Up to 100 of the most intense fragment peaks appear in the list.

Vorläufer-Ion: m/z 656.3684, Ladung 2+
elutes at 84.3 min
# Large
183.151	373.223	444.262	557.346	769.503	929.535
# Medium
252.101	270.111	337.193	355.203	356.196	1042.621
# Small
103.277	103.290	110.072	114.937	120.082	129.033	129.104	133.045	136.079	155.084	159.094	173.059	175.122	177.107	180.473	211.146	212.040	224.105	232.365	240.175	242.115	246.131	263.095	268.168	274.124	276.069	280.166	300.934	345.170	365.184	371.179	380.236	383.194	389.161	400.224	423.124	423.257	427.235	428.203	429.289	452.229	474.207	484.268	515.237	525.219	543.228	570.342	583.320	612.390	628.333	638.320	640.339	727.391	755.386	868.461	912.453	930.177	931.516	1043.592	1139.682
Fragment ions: 175.122 -> y1 +R | 373.223 -> y3 +PT | 444.262 -> y4 +A | 557.346 -> y5 +L | 769.503 -> y7 +LV | 929.535 -> y8 +C(cam) | 1042.621 -> y9 +I | 1139.682 -> y10 +P | 570.342 -> y10^2 | 173.059 -> b2 +DG | 270.111 -> b3 +P | 383.194 -> b4 +I | 543.228 -> b5 +C(cam) | 755.386 -> b7 +LV | 868.461 -> b8 +L | 356.196 -> y3-17 | 427.235 -> y4-17 | 252.101 -> b3-18 | 365.184 -> b4-18 | 525.219 -> b5-18 | 242.115 -> a3 | 355.203 -> a4 | 515.237 -> a5 | 727.391 -> a7 | 155.084 -> internal GP | 183.151 -> internal PI-28 | 211.146 -> internal PI | 246.131 -> internal IC(cam)-28 | 268.168 -> internal GPI | 274.124 -> internal IC(cam) | 371.179 -> internal PIC(cam) | 428.203 -> internal GPIC(cam) | 133.045 -> imm C(cam)
Candidate sequences:
#1 DGPIC(cam)LVLAPTR | 0.99
Mods: carbamidomethylation on C5
Molecular formula: C57H98N16O17S
Precursor mass error: +15.7 ppm
Explained intensity: 81%
Bonds covered: 8 of 11
Neutral mass: 1310.722 Da
Specificity: one end was not made by the enzyme

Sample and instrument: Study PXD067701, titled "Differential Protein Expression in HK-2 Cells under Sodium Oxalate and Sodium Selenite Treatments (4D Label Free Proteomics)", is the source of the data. The material is from Homo sapiens. Experimental condition: strain: HK-2; material: cells. The peptides come from proteins digested with trypsin. Spectra were acquired by HCD fragmentation; the instrument was Q Exactive.